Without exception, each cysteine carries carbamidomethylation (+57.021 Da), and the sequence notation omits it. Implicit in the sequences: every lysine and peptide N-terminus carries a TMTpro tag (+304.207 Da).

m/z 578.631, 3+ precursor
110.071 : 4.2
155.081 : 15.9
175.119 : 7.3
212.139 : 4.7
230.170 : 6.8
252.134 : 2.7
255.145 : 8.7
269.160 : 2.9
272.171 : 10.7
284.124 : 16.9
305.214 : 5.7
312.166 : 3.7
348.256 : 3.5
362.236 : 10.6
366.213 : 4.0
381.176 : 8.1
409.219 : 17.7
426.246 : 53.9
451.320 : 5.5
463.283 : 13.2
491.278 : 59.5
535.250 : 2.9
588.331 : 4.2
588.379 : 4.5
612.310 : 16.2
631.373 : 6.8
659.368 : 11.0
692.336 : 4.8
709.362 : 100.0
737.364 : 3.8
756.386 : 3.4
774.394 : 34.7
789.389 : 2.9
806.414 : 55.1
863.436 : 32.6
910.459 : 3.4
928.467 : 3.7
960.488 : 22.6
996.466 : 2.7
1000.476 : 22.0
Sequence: GEPADPGPPGEPGPR [almost certain]
Modifications: only the fixed ones
Bonds covered: 12 of 14
Protein: Collagen alpha-2(VI) chain (Col6a2, Q02788)
Matched peaks: 175.119 (y1+ +R); 272.171 (y2+ +P); 426.246 (y4+ +PG); 612.310 (y6+ +GE); 709.362 (y7+ +P); 806.414 (y8+ +P); 863.436 (y9+ +G); 960.488 (y10+ +P); 362.236 (b1+ +G); 491.278 (b2+ +E); 588.331 (b3+ +P); 659.368 (b4+ +A); 774.394 (b5+ +D); 928.467 (b7+ +PG); 255.145 (y2-NH3+); 312.166 (y3-NH3+); 409.219 (y4-NH3+); 692.336 (y7-NH3+); 789.389 (y8-NH3+); 756.386 (b5-H2O+); 910.459 (b7-H2O+); 463.283 (a2+); 631.373 (a4+); 155.081 (internal-PG); 252.134 (internal-PGP); 284.124 (internal-PAD); 381.176 (internal-PADP); 535.250 (internal-PADPGP); 305.214 (cleaved tag)

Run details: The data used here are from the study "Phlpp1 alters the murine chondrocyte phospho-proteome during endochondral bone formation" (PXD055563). This one is from Mus musculus. Recorded for this sample: material: chondrocytes; extract: total protein (unenriched); fraction: 06. The protein sample was treated with trypsin for digestion. Instrument = Orbitrap Fusion Lumos.